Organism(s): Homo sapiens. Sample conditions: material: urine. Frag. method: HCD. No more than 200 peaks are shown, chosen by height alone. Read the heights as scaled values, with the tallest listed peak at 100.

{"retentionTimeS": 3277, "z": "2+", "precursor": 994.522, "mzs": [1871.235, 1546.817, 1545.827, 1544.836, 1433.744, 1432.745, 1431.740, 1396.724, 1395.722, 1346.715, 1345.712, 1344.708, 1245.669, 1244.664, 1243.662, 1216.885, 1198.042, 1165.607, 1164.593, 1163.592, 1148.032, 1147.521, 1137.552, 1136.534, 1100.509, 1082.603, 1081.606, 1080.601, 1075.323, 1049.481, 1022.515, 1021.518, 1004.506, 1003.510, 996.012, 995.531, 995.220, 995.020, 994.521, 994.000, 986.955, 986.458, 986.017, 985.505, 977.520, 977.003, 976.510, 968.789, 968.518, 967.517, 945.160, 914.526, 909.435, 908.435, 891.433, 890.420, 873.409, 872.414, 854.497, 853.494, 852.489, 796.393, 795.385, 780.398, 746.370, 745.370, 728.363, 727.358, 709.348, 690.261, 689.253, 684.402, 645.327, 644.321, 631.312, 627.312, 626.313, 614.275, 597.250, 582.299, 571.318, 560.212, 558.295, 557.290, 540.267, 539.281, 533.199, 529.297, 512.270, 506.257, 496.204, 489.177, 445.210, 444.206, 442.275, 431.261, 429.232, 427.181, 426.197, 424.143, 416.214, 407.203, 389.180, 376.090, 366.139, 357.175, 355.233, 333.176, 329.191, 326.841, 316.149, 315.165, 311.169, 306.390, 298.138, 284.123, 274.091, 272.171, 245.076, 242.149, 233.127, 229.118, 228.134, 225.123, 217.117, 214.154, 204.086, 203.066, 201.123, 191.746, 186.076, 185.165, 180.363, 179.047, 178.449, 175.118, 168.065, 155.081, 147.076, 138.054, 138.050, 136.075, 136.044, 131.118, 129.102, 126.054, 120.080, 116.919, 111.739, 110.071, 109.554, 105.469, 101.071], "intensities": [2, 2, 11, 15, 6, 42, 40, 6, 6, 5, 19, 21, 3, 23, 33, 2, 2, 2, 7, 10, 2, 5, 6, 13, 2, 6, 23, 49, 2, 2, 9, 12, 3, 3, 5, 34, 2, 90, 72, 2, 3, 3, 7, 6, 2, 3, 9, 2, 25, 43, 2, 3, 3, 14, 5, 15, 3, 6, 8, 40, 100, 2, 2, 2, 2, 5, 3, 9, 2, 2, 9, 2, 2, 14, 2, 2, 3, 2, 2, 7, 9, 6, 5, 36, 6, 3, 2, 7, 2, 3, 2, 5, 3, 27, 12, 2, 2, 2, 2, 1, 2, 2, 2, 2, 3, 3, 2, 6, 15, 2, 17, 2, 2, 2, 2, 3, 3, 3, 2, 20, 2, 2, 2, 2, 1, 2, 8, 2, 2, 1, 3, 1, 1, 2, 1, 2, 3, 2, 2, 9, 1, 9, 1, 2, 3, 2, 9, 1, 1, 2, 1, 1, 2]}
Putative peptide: SDLQLSTYLDPALELGPR
Reliability: 0.99
Next best: nothing close
Monoisotopic mass: 1987.0262 Da | Protein match: V-type proton ATPase subunit S1 (ATP6AP1, Q15904) | Position in protein: 70-87 | Species: Homo sapiens | Precursor neutral mass: 1987.029 Da | Stretches of unproven order: S1-D2, P11-A12
Annotated peaks: Imm-Q = 101.071, Imm-Y = 136.075, int(GP) = 155.081, y1 = 175.118, int(LS) = 201.123, b2 = 203.066, int(LQ-CO) = 214.154, int(DL) = 229.118, int(LQ) = 242.149, y2 = 272.171, int(DPA) = 284.123, b3-H2O = 298.138, b3 = 316.149, y3 = 329.191, int(LQL) = 355.233, int(DLQ) = 357.175, a4 = 416.214, b4-H2O = 426.197, b4-NH3 = 427.181, y4 = 442.275, b4 = 444.206, b4 iso1 = 445.210, a5 = 529.297, b5-H2O = 539.281, b5-NH3 = 540.267, b5 = 557.290, b5 iso1 = 558.295, y5 = 571.318, b6-H2O = 626.313, b6-H2O iso1 = 627.312, b6 = 644.321, b6 iso1 = 645.327, y6 = 684.402, b7-H2O = 727.358, b7-H2O iso1 = 728.363, b7 = 745.370, b7 iso1 = 746.370, y8 = 852.489, y8 iso1 = 853.494, y8 iso2 = 854.497, b8-H2O = 890.420, b8 = 908.435, b8 iso1 = 909.435, y9 = 967.517, y9 iso1 = 968.518, prec-H2O++ = 985.505, prec++ = 994.521, prec++ iso1 = 995.020, b9-H2O = 1003.510, b9-H2O iso1 = 1004.506, b9 = 1021.518, b9 iso1 = 1022.515, y10 = 1080.601, y10 iso1 = 1081.606, y10 iso2 = 1082.603, b10 = 1136.534, y11 = 1243.662, y11 iso1 = 1244.664, y11 iso2 = 1245.669, y12 = 1344.708, y12 iso1 = 1345.712, y12 iso2 = 1346.715, y13 = 1431.740, y13 iso1 = 1432.745, y13 iso2 = 1433.744, y14 = 1544.836, y14 iso1 = 1545.827